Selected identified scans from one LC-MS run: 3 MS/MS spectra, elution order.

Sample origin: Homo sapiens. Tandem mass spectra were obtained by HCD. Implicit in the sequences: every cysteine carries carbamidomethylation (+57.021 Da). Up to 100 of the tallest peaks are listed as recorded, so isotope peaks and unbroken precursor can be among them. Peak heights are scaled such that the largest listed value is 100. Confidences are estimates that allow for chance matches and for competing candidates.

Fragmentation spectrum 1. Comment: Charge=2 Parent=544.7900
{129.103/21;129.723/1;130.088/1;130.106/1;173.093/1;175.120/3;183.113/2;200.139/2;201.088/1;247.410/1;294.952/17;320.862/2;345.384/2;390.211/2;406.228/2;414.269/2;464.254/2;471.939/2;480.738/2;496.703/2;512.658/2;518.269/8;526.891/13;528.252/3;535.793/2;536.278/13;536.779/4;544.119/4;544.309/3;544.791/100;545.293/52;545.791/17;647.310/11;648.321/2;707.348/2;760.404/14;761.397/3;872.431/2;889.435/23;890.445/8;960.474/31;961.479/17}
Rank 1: KAEIEQSQR, 99%
Formula: C44H77N15O17
Intensity explained: 78%
Protein: Ras-related protein Rab-28 (RAB28, P51157)
Precursor neutral mass: 1087.565 Da
Stretches of unproven order: S7-Q8
Fragment annotation: 173.093 [internal AE-CO], 175.120 [y1], 183.113 [b2-NH3], 200.139 [b2], 201.088 [internal AE], 390.211 [y3], 480.738 [y8^2], 518.269 [y4], 535.793 [precursor-H2O^2], 536.278 [precursor-NH3^2], 536.779 [precursor-NH3^2 iso1], 544.791 [precursor^2], 545.293 [precursor^2 iso1], 545.791 [precursor^2 iso2], 647.310 [y5], 760.404 [y6], 889.435 [y7], 890.445 [y7 iso1], 960.474 [y8], 961.479 [y8 iso1]

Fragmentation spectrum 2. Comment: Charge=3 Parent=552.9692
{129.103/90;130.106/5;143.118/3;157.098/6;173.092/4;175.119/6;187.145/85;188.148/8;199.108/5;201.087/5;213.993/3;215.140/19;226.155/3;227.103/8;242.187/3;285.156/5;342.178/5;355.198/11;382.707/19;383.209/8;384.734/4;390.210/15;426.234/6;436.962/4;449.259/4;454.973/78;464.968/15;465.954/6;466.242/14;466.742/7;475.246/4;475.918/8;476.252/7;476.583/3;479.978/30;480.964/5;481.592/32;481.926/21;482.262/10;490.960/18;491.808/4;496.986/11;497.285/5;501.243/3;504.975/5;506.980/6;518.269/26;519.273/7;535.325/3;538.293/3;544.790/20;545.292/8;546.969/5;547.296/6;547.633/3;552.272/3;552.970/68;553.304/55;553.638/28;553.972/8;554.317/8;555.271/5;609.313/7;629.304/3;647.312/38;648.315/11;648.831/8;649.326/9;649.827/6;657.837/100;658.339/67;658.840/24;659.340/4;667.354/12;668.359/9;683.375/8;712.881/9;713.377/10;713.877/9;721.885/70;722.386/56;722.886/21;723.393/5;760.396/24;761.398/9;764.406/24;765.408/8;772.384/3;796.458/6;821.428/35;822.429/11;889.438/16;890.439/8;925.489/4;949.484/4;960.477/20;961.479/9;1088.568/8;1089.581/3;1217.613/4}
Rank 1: (+43.01)-GIKLNKAEIEQSQR, 90%
Formula: C69H121N23O24
Intensity explained: 26%
Protein: Ras-related protein Rab-28 (RAB28, P51157)
Precursor neutral mass: 1655.886 Da
Stretches of unproven order: G1-N5, S12-Q13
Fragment annotation: 175.119 [y1], 390.210 [y3], 449.259 [b8^2], 497.285 [b9-NH3^2], 501.243 [y4-NH3], 518.269 [y4], 519.273 [y4 iso1], 544.790 [y9^2], 545.292 [y9^2 iso1], 546.969 [precursor-H2O^3], 547.296 [precursor-NH3^3], 547.633 [precursor-NH3^3 iso1], 552.970 [precursor^3], 553.304 [precursor^3 iso1], 553.638 [precursor^3 iso2], 553.972 [precursor^3 iso3], 629.304 [y5-H2O], 647.312 [y5], 648.315 [y5 iso1], 760.396 [y6], 761.398 [y6 iso1], 889.438 [y7], 890.439 [y7 iso1], 960.477 [y8], 961.479 [y8 iso1], 1088.568 [y9]

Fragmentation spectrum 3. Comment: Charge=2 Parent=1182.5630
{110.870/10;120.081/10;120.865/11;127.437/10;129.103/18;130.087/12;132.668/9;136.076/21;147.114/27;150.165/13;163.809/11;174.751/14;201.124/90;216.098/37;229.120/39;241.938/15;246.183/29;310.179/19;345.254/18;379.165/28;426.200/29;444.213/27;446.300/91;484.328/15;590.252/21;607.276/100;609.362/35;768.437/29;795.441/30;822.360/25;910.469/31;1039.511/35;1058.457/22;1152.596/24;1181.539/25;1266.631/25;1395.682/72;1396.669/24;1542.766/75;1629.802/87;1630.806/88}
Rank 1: DITNYQSFENLEDWYTVVK, 99%
Formula: C108H154N24O36
Intensity explained: 83%
Protein: Ras-related protein Rab-28 (RAB28, P51157)
Precursor neutral mass: 2363.111 Da
Stretches of unproven order: D1-I2, T3-N4
Fragment annotation: 120.081 [F immonium], 129.103 [y1-H2O], 130.087 [y1-NH3], 136.076 [Y immonium], 147.114 [y1], 201.124 [a2], 216.098 [internal TN], 229.120 [b2], 246.183 [y2], 345.254 [y3], 379.165 [internal TNY], 426.200 [b4-H2O], 444.213 [b4], 446.300 [y4], 590.252 [b5-NH3], 607.276 [b5], 609.362 [y5], 795.441 [y6], 822.360 [b7], 910.469 [y7], 1039.511 [y8], 1152.596 [y9], 1266.631 [y10], 1395.682 [y11], 1542.766 [y12], 1629.802 [y13], 1630.806 [y13 iso1]